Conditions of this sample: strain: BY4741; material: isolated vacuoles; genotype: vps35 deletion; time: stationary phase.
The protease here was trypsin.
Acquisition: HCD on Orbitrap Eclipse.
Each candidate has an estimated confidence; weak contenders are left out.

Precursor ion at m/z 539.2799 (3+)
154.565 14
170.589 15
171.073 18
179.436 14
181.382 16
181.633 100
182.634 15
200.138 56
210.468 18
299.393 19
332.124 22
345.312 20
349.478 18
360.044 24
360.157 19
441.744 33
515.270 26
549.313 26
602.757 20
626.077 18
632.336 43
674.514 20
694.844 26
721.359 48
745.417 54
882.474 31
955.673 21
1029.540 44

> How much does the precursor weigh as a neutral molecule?
1614.818 Da; that is (m/z − 1.00728) times 3.

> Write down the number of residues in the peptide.
Its length is 13 residues.

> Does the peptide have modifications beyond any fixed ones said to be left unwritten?
No, there is none to report.

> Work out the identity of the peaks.
200.138: a2; 745.417: y6; 721.359: b12(2+); 1029.540: y8; 632.336: y5; 441.744: y7(2+); 882.474: y7; 515.270: y8(2+); 694.844: y11(2+); 360.157: internal LDM

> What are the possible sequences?
NLDMIFHLLNTER
Confidence: 0.99
Not ruled out: n/a